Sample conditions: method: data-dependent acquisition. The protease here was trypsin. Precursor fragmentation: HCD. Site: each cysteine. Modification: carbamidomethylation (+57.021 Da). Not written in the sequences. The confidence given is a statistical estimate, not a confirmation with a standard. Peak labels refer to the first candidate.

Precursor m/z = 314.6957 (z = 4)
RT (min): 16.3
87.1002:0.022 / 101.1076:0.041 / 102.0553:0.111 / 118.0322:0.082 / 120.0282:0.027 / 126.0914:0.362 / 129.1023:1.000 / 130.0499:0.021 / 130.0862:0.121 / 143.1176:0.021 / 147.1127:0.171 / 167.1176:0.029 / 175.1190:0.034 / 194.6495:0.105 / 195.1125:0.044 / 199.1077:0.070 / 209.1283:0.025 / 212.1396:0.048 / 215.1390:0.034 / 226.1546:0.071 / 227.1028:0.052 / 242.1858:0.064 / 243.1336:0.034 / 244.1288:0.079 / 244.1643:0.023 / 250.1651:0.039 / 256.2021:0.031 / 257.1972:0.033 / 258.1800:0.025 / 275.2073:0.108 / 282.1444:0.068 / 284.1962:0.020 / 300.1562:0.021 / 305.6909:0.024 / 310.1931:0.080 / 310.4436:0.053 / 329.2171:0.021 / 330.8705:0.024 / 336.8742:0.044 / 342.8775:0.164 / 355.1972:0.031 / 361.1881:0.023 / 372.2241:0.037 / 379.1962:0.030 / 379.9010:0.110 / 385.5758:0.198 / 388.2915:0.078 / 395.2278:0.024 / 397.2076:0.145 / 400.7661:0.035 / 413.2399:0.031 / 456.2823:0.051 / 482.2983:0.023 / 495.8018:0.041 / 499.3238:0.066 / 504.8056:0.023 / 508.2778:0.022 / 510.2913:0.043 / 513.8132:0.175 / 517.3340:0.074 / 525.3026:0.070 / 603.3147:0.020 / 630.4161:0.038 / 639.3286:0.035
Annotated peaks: 147.1127 y1 +K | 275.2073 y2 +K | 388.2915 y3 +L | 194.6495 y3++ | 517.3340 y4 +E | 630.4161 y5 +L | 400.7661 y6++ +K[Acetyl] | 513.8132 y8++ +PE | 342.8775 y8+++ | 385.5758 y9+++ +K | 129.1023 y1-H2O | 130.0862 y1-NH3 | 257.1972 y2-H2O | 258.1800 y2-NH3 | 499.3238 y4-H2O | 250.1651 y4-H2O++ | 456.2823 y7-H2O++ | 504.8056 y8-H2O++ | 212.1396 b2-H2O | 310.1931 precursor-H2O++++ | 355.1972 internal KPE | 379.1962 internal PEK[Acetyl]-H2O | 395.2278 internal EK[Acetyl]L-H2O | 397.2076 internal PEK[Acetyl] | 413.2399 internal EK[Acetyl]L | 510.2913 internal PEK[Acetyl]L | 525.3026 internal KPEK[Acetyl] | 101.1076 K immonium | 102.0553 E immonium | 126.0914 K(ac)-NH3 immonium | 143.1176 K(ac) immonium | 310.4436 precursor-H2O++++ M+1
Putative IDs:
  TKPEK[Acetyl]LELKK (possible)
  TKPEK[Acetyl]IEIKK (possible)
Measured neutral mass: 1254.754 Da